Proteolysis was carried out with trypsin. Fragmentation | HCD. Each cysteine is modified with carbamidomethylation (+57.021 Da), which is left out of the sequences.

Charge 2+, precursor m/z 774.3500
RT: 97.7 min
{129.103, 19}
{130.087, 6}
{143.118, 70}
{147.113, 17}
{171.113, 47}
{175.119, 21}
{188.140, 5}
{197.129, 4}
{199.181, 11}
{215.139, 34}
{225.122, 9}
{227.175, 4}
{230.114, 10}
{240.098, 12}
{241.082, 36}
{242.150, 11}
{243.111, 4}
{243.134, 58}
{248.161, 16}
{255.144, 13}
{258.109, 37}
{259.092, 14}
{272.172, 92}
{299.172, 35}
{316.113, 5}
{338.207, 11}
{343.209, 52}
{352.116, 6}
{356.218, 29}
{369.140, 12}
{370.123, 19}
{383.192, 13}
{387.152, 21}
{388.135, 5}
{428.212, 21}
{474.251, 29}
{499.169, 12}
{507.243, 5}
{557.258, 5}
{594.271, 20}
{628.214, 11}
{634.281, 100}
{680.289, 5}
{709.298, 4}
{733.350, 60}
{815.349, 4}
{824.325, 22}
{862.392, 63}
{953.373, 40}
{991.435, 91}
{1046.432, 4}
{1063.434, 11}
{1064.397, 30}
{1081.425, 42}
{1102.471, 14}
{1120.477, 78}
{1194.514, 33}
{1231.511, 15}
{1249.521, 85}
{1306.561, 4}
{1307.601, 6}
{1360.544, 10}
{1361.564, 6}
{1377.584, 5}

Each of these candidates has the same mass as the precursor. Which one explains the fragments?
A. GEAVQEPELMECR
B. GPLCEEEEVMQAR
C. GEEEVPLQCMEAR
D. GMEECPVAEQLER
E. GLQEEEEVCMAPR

E, sequence GLQEEEEVCMAPR. Series b and y, matched ions: 3 for A, 4 for B, 2 for C, 1 for D and 16 for E.

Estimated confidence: 99%
Fragment annotation:
143.118	a2
171.113	b2
175.119	y1
230.114	int. QE-CO
240.098	int. QE-H2O
241.082	int. EE-H2O
242.150	int. LQ
255.144	y2-NH3
258.109	int. QE
259.092	int. EE
272.172	y2
299.172	b3
343.209	y3
369.140	int. QEE-H2O
370.123	int. EEE-H2O
387.152	int. QEE
388.135	int. EEE
428.212	b4
474.251	y4
557.258	b5
634.281	y5
680.289	y11-H2O^2
733.350	y6
815.349	b7
862.392	y7
991.435	y8
1102.471	y9-H2O
1120.477	y9
1231.511	y10-H2O
1249.521	y10
1360.544	y11-NH3
1377.584	y11